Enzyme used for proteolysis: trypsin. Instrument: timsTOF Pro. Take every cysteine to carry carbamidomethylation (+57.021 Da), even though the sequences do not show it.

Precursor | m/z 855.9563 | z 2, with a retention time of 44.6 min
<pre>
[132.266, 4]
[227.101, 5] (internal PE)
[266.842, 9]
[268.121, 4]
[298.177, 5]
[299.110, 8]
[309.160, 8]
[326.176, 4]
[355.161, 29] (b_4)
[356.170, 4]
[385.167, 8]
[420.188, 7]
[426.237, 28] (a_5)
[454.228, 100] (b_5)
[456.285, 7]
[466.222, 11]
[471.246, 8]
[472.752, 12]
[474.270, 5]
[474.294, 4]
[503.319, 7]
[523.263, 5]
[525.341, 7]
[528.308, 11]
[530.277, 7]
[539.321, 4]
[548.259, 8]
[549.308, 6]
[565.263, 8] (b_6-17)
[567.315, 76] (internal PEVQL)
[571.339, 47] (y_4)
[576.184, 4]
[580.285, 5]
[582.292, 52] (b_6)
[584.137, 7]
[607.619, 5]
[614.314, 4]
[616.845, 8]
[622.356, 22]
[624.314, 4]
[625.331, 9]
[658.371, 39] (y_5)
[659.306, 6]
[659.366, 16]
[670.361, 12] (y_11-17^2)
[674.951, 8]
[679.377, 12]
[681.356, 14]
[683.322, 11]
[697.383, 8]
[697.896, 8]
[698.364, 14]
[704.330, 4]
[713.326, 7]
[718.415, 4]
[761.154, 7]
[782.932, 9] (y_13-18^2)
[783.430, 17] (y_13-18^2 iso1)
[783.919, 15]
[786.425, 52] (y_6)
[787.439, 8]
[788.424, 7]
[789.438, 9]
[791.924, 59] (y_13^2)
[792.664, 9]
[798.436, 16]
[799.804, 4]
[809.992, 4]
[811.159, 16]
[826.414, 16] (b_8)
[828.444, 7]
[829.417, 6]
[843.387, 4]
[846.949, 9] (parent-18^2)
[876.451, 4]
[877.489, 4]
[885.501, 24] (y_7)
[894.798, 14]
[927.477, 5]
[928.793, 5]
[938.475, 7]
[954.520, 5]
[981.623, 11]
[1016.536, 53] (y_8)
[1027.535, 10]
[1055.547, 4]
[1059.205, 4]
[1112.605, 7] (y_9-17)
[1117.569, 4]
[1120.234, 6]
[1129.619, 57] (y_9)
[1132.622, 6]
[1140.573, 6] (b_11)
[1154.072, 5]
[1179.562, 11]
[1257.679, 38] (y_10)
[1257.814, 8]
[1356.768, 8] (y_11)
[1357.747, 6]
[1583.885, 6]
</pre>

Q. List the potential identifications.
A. {"GAPEVQLMVQSPWLR": "very high"}

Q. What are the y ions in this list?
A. y4, y5, y6, y7, y8, y9, y10, y11 and y13.

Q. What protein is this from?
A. C4a anaphylatoxin (JEQ12_010479, A0A835ZMV3), residues 322 to 336; it is shared, with other genes numbering 5.

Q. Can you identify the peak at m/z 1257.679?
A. m/z 1257.679 represents y_10, namely the last 10 residues (QLMVQSPWLR), charge 1+.

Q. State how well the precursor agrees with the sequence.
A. The calculated m/z is 855.9534, so the error is +3.4 ppm.